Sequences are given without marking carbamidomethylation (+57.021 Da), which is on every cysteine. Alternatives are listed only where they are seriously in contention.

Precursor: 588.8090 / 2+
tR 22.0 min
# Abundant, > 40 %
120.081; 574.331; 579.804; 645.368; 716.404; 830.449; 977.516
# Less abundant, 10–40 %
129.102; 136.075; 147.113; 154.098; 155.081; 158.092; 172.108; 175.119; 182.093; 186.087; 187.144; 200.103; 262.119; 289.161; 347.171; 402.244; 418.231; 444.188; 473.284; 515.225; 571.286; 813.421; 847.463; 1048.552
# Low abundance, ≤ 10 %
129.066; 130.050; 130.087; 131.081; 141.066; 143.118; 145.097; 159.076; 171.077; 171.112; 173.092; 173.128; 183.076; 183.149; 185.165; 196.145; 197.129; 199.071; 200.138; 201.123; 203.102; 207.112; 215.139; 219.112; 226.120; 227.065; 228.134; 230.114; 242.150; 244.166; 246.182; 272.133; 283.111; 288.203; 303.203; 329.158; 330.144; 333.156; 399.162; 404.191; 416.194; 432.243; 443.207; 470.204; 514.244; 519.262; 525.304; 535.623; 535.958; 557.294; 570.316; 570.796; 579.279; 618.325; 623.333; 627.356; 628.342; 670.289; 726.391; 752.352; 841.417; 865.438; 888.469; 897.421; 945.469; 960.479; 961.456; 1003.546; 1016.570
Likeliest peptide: QAFNAATAINR
Chance of being right: 99%
Chemical formula: C50H81N17O16
Monoisotopic mass: 1175.6047 Da
Mass error: -1.1 ppm
Cleavages seen: 10 of 10
Protein's organism: Stylophora pistillata
Precursor neutral mass: 1175.603 Da
Ions assigned: 579.804: prec-H2O++, 977.516: y9+, 645.368: y6+, 830.449: y8+, 574.331: y5+, 716.404: y7+, 120.081: imm. F, 515.225: b5-NH3+, 182.093: b2-H2O+, 200.103: b2+, 172.108: a2+, 473.284: y4+, 175.119: y1+, 155.081: internal AT-H2O, 262.119: internal FN, 347.171: b3+, 158.092: y1-NH3+, 186.087: internal NA, 444.188: b4-NH3+, 402.244: y3+, 1048.552: y10+, 289.161: y2+, 813.421: y8-NH3+, 330.144: b3-NH3+, 333.156: internal AFN, 443.207: b4-H2O+, 173.092: internal AT, 183.076: b2-NH3+, 514.244: b5-H2O+, 272.133: y2-NH3+, 145.097: internal AT-CO, 329.158: b3-H2O+, 404.191: internal AFNA, 628.342: y6-NH3+, 219.112: internal AF, 228.134: internal IN, 627.356: y6-H2O+, 200.138: internal IN-CO

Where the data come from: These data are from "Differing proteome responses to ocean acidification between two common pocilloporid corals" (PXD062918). Derived from Stylophora pistillata. Recorded for this sample: material: whole body tissue; treatment: seawater pCO2 ~940 ppm; time: 62 days; medium: seawater at 28 C; method: Q Exactive HF, label-free. Peptides were generated by digestion with trypsin. How were the ions fragmented? By HCD.